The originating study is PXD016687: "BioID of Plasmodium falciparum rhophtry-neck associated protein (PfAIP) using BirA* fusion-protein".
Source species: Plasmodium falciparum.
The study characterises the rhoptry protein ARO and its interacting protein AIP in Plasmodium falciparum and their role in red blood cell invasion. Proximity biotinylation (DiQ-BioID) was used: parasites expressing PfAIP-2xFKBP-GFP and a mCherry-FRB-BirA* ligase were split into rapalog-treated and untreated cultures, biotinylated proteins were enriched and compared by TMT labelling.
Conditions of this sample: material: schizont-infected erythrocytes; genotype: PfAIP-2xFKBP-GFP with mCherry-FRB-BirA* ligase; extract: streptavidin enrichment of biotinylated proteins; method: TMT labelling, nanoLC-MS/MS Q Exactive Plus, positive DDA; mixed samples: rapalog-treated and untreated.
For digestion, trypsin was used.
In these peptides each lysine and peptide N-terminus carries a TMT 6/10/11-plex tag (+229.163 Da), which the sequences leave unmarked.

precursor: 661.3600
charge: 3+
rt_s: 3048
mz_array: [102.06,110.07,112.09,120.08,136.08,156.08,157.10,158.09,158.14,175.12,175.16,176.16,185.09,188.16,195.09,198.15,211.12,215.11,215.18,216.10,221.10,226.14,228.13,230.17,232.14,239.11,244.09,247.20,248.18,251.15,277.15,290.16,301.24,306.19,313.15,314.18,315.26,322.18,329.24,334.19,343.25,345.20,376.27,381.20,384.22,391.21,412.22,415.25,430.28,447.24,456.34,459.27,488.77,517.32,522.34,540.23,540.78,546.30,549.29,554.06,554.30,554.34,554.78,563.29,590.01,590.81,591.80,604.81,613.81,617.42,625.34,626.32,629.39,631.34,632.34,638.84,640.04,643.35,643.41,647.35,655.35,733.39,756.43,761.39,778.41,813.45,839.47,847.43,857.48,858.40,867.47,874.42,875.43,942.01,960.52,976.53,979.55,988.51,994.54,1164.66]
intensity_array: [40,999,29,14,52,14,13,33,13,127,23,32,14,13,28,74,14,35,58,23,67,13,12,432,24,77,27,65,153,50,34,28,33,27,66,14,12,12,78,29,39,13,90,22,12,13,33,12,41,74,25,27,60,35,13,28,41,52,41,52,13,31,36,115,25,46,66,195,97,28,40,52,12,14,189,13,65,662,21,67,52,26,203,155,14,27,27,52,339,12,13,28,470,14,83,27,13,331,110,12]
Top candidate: VTSDENLHTLPSGAVGR [near certain, 99%]
Mods: only the fixed ones | Precursor mass error: +7.6 ppm | Backbone bonds with an ion: 14 of 16 | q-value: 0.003 | From protein: Rhomboid-like protease (PF3D7_0506900, Q8I433) | Organism: Plasmodium falciparum | Specificity: one end was not made by the enzyme | Order not fixed by the main ion series: G13-V15
Identified fragments: 102.06 -> imm(E) | 110.07 -> imm(H) | 112.09 -> imm(R-NH3) | 157.10 -> VG internal | 158.09 -> y1-NH3 | 175.12 -> y1 | 185.09 -> PS internal | 211.12 -> HT-CO internal | 215.11 -> y2-NH3 | 216.10 -> SGA internal | 221.10 -> HT-H2O internal | 228.13 -> NL internal | 230.17 -> whole tag | 232.14 -> y2 | 239.11 -> HT internal | 244.09 -> EN internal | 251.15 -> LH internal | 301.24 -> a1 | 313.15 -> PSGA internal | 314.18 -> y3-NH3 | 322.18 -> y7²⁺ | 329.24 -> b1 | 412.22 -> PSGAV internal | 430.28 -> b2 | 459.27 -> y5 | 488.77 -> y10-H2O²⁺ | 517.32 -> b3 | 546.30 -> y6 | 554.78 -> b8-NH3²⁺ | 563.29 -> b8²⁺ | 604.81 -> b9-H2O²⁺ | 613.81 -> b9²⁺ | 625.34 -> y7-H2O | 626.32 -> y7-NH3 | 632.34 -> b4 | 643.35 -> y7 | 655.35 -> p-H2O³⁺ | 733.39 -> a5 | 756.43 -> y8 | 761.39 -> b5 | 839.47 -> y9-H2O | 847.43 -> a6 | 857.48 -> y9 | 858.40 -> b6-NH3 | 875.43 -> b6 | 960.52 -> a7 | 976.53 -> y10-H2O | 988.51 -> b7 | 994.54 -> y10